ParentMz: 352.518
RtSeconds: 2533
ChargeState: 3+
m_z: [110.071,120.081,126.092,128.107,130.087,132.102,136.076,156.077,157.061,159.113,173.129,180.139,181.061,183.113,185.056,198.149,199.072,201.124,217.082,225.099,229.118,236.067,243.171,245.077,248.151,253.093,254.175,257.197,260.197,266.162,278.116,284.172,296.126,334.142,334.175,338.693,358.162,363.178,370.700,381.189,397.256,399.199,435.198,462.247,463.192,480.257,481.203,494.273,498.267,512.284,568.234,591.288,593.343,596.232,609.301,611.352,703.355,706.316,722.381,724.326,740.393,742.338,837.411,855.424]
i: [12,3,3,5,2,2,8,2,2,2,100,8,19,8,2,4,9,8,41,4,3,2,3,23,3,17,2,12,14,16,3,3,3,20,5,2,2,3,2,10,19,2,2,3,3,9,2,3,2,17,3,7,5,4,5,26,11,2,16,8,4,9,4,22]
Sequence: SLDEVDHKI
Assignment confidence: 0.99
Also possible: -
Modifications: none
Elemental formula: C45H74N12O17
Bond coverage: 7 of 8
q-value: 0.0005
Species: Homo sapiens
Observed mass: 1054.532 Da
Residues whose order the peaks leave open: S1-L2
Annotation:
110.071 imm(H)
132.102 y1+
173.129 a2+
183.113 b2-H2O+
201.124 b2+
217.082 internal-DE-CO
225.099 internal-DH-CO
229.118 internal-LD
243.171 y2-NH3+
245.077 internal-DE
253.093 internal-DH
260.197 y2+
266.162 internal-HK
358.162 internal-LDE
370.700 y6++
381.189 internal-DHK
397.256 y3+
480.257 internal-VDHK
481.203 internal-EVDH
494.273 y4-H2O+
512.284 y4+
593.343 y5-H2O+
611.352 y5+
722.381 y6-H2O+
740.393 y6+
837.411 y7-H2O+
855.424 y7+

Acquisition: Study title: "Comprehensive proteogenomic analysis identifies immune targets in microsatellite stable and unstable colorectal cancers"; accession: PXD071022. The sample was prepared from Homo sapiens. The sample: material: primary tumor tissue (colon); clinical group: gastrointestinal stromal tumor; extract: HLA class I peptides (W6/32 immunoprecipitation). Keep in mind that nobody digested this sample with a protease before measuring it. Instrument used: Orbitrap Ascend.